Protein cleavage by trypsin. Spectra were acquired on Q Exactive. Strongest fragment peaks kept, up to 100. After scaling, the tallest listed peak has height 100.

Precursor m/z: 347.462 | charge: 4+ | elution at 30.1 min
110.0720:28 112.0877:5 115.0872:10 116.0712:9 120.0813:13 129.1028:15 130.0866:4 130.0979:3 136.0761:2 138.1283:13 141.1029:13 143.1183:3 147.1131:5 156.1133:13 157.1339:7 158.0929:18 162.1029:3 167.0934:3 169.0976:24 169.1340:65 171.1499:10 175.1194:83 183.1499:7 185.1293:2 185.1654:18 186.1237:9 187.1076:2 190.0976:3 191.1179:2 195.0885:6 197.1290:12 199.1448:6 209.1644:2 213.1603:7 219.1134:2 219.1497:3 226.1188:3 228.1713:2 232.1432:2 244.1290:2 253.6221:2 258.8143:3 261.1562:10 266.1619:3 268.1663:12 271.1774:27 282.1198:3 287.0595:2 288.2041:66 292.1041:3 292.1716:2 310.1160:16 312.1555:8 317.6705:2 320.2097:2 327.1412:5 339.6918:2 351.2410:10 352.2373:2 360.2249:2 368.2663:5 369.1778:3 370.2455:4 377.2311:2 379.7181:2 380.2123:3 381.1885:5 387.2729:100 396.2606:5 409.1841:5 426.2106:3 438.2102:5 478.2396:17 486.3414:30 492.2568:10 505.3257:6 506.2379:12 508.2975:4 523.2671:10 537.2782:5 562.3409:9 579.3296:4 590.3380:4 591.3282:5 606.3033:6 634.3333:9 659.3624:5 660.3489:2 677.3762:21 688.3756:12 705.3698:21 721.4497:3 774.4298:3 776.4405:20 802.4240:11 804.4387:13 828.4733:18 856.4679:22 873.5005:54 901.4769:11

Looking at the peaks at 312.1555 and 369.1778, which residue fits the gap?
Difference 57.0223, in line with glycine (G) (residue mass 57.0215).

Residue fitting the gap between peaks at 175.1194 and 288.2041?
The separation is 113.0847, consistent with leucine or isoleucine (L/I) at residue mass 113.0841.

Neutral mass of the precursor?
1385.819 Da, which is the difference m/z − 1.00728 multiplied by 4.

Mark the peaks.
110.0720 imm H | 112.0877 imm R-NH3 | 141.1029 internal-PA-CO | 158.0929 y1-NH3 | 167.0934 internal-GH-CO | 169.0976 internal-PA | 169.1340 a2 | 171.1499 internal-VV-CO | 175.1194 y1 | 185.1654 internal-VL-CO | 195.0885 internal-GH | 197.1290 b2 | 199.1448 internal-VV | 213.1603 internal-VL | 253.6221 b5++ | 266.1619 internal-HK | 268.1663 internal-PAV | 271.1774 y2-NH3 | 288.2041 y2 | 310.1160 internal-DGH | 312.1555 b3 | 317.6705 b6++ | 369.1778 b4 | 370.2455 y3-NH3 | 387.2729 y3 | 396.2606 internal-KPAV | 409.1841 internal-VDGH | 438.2102 internal-DGHK | 478.2396 a5 | 486.3414 y4 | 506.2379 b5 | 634.3333 b6 | 774.4298 a8 | 802.4240 b8

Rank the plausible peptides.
{"PVDGHKPAVVVLR": 0.99}

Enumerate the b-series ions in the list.
b2, b3, b4, b5, b6 and b8.

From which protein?
2-hydroxyacyl-CoA dehydratase subunit D (fldB, A0A0B7GS50, Treponema phagedenis), residues 14 to 26.

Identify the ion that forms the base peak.
m/z 387.2729 is y3: the last 3 residues (VLR), charge 1+.